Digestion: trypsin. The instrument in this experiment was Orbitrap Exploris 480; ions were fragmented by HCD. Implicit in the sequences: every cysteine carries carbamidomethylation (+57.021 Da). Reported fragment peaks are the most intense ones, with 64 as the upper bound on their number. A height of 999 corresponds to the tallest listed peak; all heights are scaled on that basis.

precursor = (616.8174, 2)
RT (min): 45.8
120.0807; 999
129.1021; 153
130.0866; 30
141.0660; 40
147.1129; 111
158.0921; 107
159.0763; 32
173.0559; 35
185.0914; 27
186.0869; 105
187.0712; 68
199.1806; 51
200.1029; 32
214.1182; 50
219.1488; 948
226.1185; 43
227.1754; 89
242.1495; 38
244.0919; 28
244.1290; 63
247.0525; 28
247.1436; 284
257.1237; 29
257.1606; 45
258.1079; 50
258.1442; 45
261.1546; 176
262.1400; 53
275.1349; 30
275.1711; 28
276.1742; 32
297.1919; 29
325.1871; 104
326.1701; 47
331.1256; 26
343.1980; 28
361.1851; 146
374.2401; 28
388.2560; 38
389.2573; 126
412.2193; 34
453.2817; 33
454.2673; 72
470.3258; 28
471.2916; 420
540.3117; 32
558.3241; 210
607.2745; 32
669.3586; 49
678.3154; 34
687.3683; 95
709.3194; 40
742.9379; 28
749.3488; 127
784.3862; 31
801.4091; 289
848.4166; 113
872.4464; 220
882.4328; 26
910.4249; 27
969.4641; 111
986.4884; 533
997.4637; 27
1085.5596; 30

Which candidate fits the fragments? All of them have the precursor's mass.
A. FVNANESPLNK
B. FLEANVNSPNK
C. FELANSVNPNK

Answer: A, FVNANESPLNK.

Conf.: 0.99
Ion assignments:
120.0807,F immonium
219.1488,a2
986.4884,y9
471.2916,y4
801.4091,y7
247.1436,b2
872.4464,y8
558.3241,y5
261.1546,y2
129.1021,y1-H2O
361.1851,b3
147.1129,y1
969.4641,y9-NH3
158.0921,NA-CO internal
186.0869,NA internal
325.1871,PLN internal
687.3683,y6
454.2673,y4-NH3
244.1290,y2-NH3
214.1182,VN internal
669.3586,y6-H2O
412.2193,SPLN internal
453.2817,y4-H2O
540.3117,y5-H2O
784.3862,y7-NH3
1085.5596,y10
130.0866,y1-NH3
374.2401,y3
244.0919,NE internal
185.0914,SP internal
331.1256,NES internal